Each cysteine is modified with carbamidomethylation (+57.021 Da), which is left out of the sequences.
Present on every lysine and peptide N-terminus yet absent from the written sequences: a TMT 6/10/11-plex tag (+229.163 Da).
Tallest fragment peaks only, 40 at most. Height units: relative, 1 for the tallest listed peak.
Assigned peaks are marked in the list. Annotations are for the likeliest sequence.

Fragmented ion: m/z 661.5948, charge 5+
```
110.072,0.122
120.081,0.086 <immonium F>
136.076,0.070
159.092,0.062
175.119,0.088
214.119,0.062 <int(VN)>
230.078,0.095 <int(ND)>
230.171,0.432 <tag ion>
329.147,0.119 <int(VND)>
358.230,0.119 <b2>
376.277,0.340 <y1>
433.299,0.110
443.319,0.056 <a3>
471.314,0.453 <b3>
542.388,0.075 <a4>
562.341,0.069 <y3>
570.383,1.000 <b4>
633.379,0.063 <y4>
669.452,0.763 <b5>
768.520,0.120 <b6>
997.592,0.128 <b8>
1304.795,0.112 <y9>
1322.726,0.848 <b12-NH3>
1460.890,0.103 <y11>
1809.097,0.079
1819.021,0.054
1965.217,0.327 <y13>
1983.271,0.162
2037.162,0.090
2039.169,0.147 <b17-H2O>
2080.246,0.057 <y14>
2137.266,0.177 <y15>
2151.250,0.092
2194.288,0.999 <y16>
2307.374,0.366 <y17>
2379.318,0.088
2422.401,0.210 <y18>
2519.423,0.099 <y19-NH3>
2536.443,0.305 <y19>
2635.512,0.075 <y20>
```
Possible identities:
1. GALVVVNDLGGDFKGVGKGSLAADK (prob. 99%)
PTMs: only the fixed ones | Chemical formula: C137[13C]16H255N33[15N]4O42 | Bonds covered: 16 of 24 | Observed mass: 3302.938 Da

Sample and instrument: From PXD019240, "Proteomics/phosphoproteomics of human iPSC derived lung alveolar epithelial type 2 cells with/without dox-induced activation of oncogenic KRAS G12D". Taxonomy: Homo sapiens. Recorded for this sample: strain: iPSC line with NKX2-1 GFP and SFTPC tdTomato reporters; material: iPSC-derived alveolar epithelial type 2 cells; genotype: doxycycline-inducible KRAS G12D in AAVS1; extract: whole proteome; tmt mix: doxycycline vs vehicle. Protease used: trypsin. Instrument: Q Exactive HF-X. Fragments with a clear isotope pattern were recalculated as singly charged ions.